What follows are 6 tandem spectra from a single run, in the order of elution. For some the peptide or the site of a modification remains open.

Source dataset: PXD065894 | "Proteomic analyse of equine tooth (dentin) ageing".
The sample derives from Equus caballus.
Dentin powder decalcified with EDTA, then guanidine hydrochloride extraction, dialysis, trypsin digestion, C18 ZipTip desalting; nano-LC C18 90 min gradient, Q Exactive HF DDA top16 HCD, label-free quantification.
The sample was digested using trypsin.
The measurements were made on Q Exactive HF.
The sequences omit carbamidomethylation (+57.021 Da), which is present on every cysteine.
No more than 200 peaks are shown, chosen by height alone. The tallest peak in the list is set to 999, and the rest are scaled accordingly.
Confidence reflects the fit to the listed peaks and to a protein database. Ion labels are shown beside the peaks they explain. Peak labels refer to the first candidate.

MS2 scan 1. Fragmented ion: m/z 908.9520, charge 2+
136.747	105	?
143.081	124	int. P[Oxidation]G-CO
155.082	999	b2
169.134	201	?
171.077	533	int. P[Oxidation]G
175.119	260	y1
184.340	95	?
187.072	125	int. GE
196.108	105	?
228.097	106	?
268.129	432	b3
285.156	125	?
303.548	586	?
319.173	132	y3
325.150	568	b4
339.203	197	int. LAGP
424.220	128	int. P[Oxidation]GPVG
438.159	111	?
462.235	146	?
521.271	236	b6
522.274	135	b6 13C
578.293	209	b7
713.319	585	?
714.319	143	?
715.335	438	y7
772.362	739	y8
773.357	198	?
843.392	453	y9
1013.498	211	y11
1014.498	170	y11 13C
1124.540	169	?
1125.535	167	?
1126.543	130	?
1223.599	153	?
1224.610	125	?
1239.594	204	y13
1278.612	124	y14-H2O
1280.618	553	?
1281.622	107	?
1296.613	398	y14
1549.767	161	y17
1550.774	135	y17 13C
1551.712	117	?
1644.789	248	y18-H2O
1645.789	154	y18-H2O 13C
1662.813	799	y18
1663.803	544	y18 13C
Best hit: GPP[Oxidation]GPVGP[Oxidation]P[Oxidation]GLAGPP[Oxidation]GESGR [likely]

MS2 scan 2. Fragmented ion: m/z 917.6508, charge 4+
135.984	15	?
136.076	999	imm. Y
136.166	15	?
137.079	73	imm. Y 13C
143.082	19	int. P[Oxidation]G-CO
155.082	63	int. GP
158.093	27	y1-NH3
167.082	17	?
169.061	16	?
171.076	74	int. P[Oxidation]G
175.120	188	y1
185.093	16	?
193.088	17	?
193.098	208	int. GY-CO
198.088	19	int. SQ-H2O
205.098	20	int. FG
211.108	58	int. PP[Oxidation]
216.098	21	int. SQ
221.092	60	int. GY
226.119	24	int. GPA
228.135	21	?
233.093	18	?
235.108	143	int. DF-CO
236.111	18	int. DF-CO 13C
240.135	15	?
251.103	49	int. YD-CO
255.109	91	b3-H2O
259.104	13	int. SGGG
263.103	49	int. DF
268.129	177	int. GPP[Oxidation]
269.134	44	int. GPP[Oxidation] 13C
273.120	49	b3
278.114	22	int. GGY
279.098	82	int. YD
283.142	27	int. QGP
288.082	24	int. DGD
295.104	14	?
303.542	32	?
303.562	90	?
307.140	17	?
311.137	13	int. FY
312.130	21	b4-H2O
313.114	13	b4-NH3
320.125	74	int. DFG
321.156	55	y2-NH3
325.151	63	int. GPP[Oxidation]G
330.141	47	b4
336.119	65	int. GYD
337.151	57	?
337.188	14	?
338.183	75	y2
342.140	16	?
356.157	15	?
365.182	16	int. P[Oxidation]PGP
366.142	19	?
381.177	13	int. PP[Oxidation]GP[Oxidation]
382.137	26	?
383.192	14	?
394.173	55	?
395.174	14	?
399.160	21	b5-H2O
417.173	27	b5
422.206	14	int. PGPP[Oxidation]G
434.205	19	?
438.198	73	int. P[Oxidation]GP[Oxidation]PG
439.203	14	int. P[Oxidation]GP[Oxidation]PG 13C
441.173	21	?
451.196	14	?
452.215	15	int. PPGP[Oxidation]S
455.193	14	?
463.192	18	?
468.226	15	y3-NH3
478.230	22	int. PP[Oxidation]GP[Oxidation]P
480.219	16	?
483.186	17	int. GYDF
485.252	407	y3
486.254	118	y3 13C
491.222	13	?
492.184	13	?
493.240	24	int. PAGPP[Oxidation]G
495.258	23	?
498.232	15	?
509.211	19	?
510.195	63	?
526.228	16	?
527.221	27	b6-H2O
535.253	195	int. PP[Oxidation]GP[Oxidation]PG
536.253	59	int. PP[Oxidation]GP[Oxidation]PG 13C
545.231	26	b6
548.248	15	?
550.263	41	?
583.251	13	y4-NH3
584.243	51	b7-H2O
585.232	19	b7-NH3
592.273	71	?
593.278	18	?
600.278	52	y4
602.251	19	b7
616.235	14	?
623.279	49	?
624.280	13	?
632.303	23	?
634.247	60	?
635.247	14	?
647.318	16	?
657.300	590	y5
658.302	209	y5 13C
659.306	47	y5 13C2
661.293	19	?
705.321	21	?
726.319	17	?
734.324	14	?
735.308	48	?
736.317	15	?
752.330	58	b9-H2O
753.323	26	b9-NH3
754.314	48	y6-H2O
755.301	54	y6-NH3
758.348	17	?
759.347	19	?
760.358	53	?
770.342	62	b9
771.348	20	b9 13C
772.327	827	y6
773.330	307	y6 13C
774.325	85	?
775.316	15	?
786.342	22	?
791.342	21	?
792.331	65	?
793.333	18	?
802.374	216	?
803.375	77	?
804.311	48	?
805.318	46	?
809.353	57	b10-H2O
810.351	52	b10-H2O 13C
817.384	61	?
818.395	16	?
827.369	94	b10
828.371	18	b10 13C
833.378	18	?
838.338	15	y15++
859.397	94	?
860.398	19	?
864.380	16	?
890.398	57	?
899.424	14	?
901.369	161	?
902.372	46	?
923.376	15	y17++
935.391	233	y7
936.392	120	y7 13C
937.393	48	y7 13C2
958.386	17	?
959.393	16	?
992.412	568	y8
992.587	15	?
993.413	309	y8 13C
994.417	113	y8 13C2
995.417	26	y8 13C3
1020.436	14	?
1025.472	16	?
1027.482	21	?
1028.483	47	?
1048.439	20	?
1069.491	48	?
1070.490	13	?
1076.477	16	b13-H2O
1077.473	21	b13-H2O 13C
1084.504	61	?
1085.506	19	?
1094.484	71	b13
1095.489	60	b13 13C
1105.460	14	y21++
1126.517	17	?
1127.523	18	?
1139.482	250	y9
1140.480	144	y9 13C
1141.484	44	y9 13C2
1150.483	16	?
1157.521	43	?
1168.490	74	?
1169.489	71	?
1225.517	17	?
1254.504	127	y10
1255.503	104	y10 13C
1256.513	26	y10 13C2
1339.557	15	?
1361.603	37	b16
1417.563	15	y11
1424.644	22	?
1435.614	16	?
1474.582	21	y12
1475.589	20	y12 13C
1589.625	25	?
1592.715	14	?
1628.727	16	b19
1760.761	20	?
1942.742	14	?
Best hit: GSQGSQGPAGPP[Oxidation]GP[Oxidation]PGPP[Oxidation]GPPGP[Oxidation]SGGGYDFGYDGDFYR [long shot]; or GSQGSQGPAGP[Oxidation]PGP[Oxidation]PGPP[Oxidation]GPP[Oxidation]GPSGGGYDFGYDGDFYR [long shot]; or GSQGSQGPAGP[Oxidation]PGPP[Oxidation]GPP[Oxidation]GPPGP[Oxidation]SGGGYDFGYDGDFYR [long shot]
Positional isomers that this scan does not fully resolve.

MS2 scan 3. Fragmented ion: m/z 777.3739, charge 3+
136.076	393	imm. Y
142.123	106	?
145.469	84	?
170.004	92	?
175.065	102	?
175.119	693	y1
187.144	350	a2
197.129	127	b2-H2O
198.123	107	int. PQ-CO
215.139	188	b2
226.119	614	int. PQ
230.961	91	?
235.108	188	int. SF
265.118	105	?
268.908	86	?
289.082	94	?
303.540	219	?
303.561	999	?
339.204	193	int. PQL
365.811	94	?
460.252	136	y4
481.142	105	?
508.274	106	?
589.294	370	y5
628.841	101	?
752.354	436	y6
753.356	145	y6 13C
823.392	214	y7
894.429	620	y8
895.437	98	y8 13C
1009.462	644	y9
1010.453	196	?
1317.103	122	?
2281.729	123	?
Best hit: ITSSFPQLM[Oxidation]SNVDAAYEVADR [likely]; or ITSSFP[Oxidation]QLMSNVDAAYEVADR [long shot]
Positional isomers that this scan does not fully resolve.
Protein match: Matrix metallopeptidase 20 (MMP20, F7BFH0)
Organism: Equus caballus

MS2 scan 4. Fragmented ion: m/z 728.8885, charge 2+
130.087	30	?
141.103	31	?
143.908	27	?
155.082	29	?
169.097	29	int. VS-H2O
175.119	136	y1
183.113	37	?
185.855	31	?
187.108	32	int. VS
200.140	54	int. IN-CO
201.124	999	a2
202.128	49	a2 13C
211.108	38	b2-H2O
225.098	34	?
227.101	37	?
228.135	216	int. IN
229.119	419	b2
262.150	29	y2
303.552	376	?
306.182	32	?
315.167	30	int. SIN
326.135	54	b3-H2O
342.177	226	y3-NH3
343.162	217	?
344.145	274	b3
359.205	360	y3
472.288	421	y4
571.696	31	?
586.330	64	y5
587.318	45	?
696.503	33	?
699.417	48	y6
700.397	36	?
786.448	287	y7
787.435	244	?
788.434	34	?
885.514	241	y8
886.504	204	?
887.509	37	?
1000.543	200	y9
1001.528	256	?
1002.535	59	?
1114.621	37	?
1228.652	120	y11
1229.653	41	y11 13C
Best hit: DLN[Deamidated]LDVSINLPSR [toss-up]; or DLNLDVSIN[Deamidated]LPSR [long shot]
Positional isomers that this scan does not fully resolve.
Protein match: Complement C3 (C3, A0A9L0RG95)
Organism: Equus caballus

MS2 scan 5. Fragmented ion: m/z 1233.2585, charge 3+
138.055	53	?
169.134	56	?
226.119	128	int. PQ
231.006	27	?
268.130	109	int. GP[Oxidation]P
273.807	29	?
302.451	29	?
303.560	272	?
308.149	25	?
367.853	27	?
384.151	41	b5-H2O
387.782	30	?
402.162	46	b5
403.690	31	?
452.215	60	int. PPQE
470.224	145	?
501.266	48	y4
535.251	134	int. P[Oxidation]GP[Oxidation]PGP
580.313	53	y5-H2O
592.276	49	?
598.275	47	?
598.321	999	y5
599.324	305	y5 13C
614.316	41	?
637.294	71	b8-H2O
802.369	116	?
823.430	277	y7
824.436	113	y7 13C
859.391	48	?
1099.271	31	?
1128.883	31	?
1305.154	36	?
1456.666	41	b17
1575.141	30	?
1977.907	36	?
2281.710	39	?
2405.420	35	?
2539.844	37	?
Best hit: TGDAGPVGP[Oxidation]P[Oxidation]GP[Oxidation]PGPPGPP[Oxidation]GPPSGGFDFSFLPQPPQEK [long shot]; or TGDAGPVGPP[Oxidation]GP[Oxidation]P[Oxidation]GPPGP[Oxidation]PGPPSGGFDFSFLPQPPQEK [long shot]; or TGDAGPVGP[Oxidation]P[Oxidation]GPP[Oxidation]GPPGP[Oxidation]PGPPSGGFDFSFLPQPPQEK [long shot]; or TGDAGPVGPP[Oxidation]GP[Oxidation]PGPP[Oxidation]GP[Oxidation]PGPPSGGFDFSFLPQPPQEK [long shot]
Positional isomers that this scan does not fully resolve.

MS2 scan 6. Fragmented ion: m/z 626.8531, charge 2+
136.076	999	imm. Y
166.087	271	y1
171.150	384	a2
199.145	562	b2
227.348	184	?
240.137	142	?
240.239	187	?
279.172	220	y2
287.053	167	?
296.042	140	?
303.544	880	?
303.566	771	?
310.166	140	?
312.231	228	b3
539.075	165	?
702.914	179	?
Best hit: VVLVGAQSGYLF [likely]